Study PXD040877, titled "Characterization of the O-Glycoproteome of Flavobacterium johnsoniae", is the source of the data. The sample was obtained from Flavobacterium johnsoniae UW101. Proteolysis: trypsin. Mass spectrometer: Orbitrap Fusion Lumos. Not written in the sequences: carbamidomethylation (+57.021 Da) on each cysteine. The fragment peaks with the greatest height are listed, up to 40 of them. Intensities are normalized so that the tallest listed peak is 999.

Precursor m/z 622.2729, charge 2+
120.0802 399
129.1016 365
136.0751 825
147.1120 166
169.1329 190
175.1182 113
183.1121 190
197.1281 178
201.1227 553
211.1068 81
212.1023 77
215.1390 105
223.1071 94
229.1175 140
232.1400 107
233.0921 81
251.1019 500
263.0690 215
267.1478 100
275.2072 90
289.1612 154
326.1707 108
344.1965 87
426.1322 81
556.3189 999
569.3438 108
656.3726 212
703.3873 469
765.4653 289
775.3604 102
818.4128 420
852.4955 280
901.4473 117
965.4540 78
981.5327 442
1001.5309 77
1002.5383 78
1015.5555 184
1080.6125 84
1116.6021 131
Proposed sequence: DYM[+15.9949]DFPNLGR
Est. probability: 0.99
Mods: oxidation on M3
Matched intensity: 49%
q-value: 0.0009
Species: Flavobacterium johnsoniae
Order taken from the database: D1-Y2, P6-L8
Interpreted peaks:
  120.0802 Imm-F
  136.0751 Imm-Y
  175.1182 y1
  212.1023 int. PN
  232.1400 y2
  251.1019 a2
  263.0690 int. M[+15.9949]D
  426.1322 b3
  556.3189 y5
  703.3873 y6
  818.4128 y7
  901.4473 y8-CH4SO
  965.4540 y8